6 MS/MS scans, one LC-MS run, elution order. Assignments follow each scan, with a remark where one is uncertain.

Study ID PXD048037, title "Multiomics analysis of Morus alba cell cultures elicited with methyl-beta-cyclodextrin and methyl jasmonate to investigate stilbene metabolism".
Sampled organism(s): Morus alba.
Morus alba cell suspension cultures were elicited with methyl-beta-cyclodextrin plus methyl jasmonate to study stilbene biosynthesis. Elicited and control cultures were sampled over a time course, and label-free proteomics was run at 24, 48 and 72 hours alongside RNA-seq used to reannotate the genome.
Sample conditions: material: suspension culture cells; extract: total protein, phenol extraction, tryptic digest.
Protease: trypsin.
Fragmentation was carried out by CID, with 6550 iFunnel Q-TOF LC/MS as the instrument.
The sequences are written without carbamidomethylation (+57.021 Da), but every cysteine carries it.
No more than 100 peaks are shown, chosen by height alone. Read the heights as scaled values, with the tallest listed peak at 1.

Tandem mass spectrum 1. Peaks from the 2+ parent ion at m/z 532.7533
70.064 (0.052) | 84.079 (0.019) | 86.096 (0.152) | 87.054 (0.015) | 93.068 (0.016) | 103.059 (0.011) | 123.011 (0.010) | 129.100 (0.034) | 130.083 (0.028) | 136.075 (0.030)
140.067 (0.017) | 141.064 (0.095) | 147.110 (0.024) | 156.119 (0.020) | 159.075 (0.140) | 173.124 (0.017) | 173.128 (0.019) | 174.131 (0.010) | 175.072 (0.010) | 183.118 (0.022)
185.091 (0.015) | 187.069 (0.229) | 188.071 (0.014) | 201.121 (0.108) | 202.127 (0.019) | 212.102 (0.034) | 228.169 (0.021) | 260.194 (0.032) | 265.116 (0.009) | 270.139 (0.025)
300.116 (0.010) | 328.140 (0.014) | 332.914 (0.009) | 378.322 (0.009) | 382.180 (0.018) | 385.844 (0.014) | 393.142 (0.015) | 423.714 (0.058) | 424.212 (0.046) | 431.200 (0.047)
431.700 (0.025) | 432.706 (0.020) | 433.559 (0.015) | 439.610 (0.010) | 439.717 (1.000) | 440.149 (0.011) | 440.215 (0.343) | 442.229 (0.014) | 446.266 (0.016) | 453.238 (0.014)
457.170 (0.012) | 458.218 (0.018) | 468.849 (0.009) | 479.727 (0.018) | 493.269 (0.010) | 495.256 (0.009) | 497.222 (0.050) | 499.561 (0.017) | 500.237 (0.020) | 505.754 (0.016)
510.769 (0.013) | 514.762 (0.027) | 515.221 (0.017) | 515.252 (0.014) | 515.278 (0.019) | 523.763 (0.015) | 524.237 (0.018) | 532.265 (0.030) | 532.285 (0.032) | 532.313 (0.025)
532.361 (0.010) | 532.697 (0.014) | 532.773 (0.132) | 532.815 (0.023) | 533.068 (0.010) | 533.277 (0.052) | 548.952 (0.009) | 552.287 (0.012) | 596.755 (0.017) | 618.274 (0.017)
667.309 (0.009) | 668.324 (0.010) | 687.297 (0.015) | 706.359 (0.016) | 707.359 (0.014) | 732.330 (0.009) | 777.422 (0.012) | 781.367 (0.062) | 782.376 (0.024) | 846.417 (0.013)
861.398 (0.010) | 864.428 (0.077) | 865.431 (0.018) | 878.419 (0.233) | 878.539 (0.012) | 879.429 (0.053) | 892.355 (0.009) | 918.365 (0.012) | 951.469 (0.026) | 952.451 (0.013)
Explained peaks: -
Proposed sequence: unidentified

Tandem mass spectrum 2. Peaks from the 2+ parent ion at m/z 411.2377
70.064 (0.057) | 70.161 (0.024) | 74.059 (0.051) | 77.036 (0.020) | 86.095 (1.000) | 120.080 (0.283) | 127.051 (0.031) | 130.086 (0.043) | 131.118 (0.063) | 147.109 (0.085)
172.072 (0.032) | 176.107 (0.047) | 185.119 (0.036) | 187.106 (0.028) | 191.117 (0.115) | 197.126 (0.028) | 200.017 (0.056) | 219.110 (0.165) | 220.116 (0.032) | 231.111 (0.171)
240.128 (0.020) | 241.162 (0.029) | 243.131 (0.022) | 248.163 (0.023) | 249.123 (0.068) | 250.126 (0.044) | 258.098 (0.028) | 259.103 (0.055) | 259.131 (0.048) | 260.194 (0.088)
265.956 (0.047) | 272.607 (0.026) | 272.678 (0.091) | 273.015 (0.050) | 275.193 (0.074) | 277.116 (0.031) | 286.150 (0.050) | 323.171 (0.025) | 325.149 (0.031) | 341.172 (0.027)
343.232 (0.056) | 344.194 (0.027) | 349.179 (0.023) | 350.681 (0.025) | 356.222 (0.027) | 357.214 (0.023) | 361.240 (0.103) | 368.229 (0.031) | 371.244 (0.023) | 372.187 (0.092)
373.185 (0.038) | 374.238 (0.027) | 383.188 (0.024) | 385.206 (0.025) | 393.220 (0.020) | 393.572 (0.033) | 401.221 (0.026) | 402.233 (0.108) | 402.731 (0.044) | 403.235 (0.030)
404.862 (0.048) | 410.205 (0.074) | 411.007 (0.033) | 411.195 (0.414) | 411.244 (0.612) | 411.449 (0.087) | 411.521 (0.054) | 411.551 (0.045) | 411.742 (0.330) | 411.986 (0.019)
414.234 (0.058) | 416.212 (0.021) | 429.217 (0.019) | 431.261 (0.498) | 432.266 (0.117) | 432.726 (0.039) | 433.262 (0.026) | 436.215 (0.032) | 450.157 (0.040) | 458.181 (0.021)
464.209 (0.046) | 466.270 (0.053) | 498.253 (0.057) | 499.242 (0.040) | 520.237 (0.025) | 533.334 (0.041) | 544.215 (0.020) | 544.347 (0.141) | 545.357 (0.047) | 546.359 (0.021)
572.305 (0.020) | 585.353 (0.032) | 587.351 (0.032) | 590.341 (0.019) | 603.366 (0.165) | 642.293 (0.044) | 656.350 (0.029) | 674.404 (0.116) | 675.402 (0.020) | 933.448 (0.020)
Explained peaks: 86.095 [imm(L/I)], 431.261 [y4], 120.080 [imm(F)], 544.347 [y5], 432.266 [y4 iso1], 372.187 [b3-H2O], 272.678 [y5^2], 260.194 [y2], 249.123 [a2], 414.234 [y4-NH3], 259.103 [b2-H2O], 130.086 [y1-NH3], 172.072 [internal GN], 277.116 [b2], 656.350 [b6-H2O], 374.238 [y3], 357.214 [y3-NH3], 429.217 [b4-H2O]
Proposed sequence: EFLGNLK isolated at M+1 (0.50)

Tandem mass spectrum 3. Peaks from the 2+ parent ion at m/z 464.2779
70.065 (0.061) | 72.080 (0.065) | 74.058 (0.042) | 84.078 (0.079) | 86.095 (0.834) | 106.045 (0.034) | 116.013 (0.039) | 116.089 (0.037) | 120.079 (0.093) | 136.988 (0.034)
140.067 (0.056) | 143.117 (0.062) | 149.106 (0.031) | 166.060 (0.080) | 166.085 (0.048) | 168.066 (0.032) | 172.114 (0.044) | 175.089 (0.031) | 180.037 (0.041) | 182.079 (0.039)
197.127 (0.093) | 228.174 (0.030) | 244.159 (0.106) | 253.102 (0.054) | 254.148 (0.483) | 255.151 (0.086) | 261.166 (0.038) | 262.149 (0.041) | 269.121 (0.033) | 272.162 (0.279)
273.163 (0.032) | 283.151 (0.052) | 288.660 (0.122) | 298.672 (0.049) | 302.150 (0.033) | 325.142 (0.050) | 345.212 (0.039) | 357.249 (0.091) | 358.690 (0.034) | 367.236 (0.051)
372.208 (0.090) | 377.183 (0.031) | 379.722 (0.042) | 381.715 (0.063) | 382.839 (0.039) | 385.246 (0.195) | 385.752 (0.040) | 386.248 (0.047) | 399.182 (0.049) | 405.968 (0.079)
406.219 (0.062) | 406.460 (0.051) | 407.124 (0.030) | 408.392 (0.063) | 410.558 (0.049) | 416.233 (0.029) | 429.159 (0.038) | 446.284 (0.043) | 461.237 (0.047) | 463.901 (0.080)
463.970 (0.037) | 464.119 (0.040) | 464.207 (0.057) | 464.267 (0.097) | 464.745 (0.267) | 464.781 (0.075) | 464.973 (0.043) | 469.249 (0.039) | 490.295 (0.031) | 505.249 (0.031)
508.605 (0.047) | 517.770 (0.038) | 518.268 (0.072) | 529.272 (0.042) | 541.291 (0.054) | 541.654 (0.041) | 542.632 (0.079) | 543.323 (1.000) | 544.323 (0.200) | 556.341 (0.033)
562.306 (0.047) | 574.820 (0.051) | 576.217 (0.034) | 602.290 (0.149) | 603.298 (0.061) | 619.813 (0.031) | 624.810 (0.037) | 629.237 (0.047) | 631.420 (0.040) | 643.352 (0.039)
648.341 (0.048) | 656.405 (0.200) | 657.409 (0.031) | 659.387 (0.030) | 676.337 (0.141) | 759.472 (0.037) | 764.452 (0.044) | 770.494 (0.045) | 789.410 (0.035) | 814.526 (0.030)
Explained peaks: -
Proposed sequence: unknown

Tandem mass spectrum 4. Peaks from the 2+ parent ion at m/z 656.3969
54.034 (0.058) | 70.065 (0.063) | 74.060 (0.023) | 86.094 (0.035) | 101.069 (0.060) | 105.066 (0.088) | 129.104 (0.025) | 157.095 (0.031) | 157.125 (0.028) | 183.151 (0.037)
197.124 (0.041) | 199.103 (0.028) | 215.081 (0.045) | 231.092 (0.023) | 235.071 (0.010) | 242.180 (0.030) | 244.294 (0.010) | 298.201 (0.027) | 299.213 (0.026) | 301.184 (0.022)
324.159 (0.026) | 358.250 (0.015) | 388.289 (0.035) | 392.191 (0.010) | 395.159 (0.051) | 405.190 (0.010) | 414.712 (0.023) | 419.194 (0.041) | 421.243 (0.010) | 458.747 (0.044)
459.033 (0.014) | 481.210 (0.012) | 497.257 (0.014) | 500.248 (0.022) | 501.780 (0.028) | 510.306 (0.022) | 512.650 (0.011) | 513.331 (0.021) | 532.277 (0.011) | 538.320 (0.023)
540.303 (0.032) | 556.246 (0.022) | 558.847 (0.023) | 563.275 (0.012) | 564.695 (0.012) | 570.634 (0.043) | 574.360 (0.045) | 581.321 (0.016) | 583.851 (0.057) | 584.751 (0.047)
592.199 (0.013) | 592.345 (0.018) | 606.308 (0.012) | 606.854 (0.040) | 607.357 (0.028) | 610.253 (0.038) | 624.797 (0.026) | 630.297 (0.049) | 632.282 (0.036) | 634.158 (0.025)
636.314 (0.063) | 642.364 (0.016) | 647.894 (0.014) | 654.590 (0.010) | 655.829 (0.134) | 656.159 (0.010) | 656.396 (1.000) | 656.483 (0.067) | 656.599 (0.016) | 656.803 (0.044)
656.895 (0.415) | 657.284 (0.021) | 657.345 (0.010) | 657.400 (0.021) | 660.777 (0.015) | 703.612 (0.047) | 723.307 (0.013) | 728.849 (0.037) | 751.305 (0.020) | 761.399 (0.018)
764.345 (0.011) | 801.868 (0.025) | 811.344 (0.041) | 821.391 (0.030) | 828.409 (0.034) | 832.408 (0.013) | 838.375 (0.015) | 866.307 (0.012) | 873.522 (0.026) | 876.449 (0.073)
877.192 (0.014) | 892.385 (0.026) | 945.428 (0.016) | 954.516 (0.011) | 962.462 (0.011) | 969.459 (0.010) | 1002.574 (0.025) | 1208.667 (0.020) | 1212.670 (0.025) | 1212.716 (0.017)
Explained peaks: -
Proposed sequence: no confident match

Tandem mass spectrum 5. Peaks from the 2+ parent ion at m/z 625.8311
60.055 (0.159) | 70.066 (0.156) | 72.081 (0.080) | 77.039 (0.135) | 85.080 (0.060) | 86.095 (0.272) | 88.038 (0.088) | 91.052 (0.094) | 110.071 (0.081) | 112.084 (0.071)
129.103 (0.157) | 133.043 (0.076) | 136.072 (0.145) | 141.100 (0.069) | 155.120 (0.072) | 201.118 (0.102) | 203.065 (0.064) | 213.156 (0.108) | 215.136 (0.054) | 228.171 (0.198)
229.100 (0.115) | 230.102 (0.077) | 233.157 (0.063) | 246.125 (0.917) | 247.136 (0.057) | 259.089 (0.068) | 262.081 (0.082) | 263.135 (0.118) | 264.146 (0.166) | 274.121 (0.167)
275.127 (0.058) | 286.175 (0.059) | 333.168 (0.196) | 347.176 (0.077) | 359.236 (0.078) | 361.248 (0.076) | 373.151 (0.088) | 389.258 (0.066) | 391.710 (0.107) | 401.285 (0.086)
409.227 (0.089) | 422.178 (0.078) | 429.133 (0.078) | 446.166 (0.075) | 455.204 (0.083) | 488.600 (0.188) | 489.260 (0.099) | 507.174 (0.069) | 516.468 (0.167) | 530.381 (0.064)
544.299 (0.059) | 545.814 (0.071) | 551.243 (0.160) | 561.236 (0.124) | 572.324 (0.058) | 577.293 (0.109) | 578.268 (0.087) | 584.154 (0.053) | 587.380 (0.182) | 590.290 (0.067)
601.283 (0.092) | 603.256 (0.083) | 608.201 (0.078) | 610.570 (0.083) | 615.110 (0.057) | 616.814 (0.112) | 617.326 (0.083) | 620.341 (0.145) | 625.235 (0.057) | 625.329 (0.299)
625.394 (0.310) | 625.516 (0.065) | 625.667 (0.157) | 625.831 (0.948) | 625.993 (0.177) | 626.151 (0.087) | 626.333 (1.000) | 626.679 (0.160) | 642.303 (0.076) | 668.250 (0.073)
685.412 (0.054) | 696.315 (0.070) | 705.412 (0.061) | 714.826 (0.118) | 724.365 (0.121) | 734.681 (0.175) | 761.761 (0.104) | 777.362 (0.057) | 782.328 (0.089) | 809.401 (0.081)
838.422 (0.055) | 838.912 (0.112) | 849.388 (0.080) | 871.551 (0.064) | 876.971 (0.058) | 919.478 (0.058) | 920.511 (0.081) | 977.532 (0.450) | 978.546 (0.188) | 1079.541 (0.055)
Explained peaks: -
Proposed sequence: no reliable match

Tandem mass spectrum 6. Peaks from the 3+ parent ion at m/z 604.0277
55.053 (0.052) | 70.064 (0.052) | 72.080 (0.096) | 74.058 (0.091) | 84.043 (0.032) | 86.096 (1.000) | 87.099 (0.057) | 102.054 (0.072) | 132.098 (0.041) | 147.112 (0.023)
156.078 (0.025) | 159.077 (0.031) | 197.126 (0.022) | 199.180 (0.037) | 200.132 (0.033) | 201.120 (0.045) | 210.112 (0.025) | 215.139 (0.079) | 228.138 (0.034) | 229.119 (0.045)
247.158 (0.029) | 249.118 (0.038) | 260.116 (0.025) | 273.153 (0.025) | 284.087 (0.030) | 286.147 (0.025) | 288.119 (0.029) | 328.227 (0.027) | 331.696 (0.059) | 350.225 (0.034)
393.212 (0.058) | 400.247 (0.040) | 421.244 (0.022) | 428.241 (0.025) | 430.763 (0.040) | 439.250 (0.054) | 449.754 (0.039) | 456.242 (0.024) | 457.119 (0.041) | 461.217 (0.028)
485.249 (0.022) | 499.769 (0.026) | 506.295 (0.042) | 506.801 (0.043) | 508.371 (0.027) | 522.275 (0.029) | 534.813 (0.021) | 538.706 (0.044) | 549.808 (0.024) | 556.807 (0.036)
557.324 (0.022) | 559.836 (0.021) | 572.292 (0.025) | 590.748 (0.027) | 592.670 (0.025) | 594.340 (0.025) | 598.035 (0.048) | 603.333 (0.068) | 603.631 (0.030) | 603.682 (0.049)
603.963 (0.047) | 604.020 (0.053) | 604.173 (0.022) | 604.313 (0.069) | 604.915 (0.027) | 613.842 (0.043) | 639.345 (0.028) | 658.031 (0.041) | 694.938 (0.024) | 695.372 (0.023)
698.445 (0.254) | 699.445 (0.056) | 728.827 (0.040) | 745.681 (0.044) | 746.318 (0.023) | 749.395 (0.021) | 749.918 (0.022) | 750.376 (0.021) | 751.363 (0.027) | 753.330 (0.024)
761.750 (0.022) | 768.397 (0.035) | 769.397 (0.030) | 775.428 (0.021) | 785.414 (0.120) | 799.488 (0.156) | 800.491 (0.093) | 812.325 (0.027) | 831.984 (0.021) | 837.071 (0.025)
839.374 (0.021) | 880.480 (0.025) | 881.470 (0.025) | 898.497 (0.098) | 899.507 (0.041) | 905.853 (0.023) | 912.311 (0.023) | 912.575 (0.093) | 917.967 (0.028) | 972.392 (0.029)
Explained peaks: -
Proposed sequence: none found